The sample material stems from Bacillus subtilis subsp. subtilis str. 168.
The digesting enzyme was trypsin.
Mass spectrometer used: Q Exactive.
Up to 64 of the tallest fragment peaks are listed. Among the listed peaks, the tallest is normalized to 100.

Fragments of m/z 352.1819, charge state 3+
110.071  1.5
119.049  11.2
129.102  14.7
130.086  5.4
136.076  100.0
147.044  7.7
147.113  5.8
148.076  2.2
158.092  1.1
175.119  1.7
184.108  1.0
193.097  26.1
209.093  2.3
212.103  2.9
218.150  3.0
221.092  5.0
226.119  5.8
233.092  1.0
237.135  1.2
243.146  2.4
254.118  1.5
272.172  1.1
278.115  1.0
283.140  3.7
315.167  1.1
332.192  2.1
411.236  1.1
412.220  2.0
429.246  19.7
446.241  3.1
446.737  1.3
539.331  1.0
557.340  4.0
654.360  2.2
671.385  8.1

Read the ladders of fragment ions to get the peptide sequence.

With m/z 352.1819 and charge 3+, the precursor has a neutral mass of 1053.524 Da.

From a start of water plus a proton (19.018), the y ions read from the C-terminal end:
y1 147.113: +128.095 = K
y2 218.150: +71.037 = A
y3 332.192: +114.042 = N
y4 429.246: +97.054 = P
y5 557.340: +128.094 = K
y6 671.385: +114.045 = N
From the final y ion to the full peptide (MH+): 383.15 = residues left unassigned

Together the steps give <383.15>NKPNAK, with each open stretch written as its mass.

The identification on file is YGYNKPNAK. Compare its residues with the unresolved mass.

The gap of 383.15 is YGY, calculated 383.148.
The whole peptide comes to 1053.524 Da, against 1053.524 measured.

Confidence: very strong, 99%
Fragment matches: 129.102 is y1-H2O; 130.086 is y1-NH3; 136.076 is Imm-Y; 147.113 is y1; 184.108 is internal-PN-CO; 193.097 is a2; 212.103 is internal-PN; 218.150 is y2; 221.092 is b2; 243.146 is internal-NK; 278.115 is internal-YN; 283.140 is internal-PNA; 315.167 is y3-NH3; 332.192 is y3; 411.236 is y4-H2O; 412.220 is y4-NH3; 429.246 is y4; 446.241 is y8(2+); 557.340 is y5; 654.360 is y6-NH3; 671.385 is y6